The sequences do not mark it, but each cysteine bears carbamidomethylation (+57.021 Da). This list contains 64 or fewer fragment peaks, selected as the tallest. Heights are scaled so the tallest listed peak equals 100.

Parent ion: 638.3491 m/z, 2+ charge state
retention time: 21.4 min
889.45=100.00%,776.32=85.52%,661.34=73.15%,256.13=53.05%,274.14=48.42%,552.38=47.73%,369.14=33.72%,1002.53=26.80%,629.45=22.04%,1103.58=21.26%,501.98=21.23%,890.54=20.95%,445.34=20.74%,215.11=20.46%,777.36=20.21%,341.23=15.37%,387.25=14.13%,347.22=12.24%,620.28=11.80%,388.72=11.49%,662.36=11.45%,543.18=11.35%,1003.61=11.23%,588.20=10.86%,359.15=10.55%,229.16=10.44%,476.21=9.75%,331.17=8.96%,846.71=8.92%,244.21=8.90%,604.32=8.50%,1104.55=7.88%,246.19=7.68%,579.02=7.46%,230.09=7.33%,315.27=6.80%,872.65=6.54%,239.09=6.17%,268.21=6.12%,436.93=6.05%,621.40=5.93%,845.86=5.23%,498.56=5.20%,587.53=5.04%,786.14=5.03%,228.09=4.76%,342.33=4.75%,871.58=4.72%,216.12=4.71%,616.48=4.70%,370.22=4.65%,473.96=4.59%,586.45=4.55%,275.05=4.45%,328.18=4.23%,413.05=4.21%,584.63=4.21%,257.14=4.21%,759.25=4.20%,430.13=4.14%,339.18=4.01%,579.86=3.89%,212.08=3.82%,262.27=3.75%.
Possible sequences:
* TATIIDGKETAR (confidence 99%)
PTMs: none
Formula: C53H94N16O20
Monoisotopic mass: 1274.6830 Da
Matched intensity: 75%
Bonds covered: 8 of 11
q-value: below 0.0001
Protein: Bifunctional protein FolD (folD, P54382)
Protein's organism: Bacillus subtilis
Neutral mass: 1274.684 Da
Marked peaks:
347.22: y3
476.21: y4
604.32: y5
661.34: y6
331.17: y6^2
776.32: y7
388.72: y7^2
889.45: y8
445.34: y8^2
1002.53: y9
501.98: y9^2
1103.58: y10
552.38: y10^2
274.14: b3
387.25: b4
228.09: y2-H2O
229.16: y2-NH3
759.25: y7-NH3
871.58: y8-H2O
256.13: b3-H2O
369.14: b4-H2O
359.15: a4
629.45: parent-H2O^2
662.36: y6 13C
777.36: y7 13C
890.54: y8 13C
1003.61: y9 13C
1104.55: y10 13C

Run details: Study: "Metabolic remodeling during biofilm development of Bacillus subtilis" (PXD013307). Sample from Bacillus subtilis subsp. subtilis NCIB 3610 = ATCC 6051 = DSM 10. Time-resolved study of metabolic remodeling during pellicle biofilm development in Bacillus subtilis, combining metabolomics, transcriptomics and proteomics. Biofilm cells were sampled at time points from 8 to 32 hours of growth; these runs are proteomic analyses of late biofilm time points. Experimental condition: strain: NCIB 3610; material: pellicle biofilm cells; time: 28 h. Enzyme: trypsin. Spectra were acquired by HCD fragmentation. Expect fragment mass errors of up to 0.5 m/z.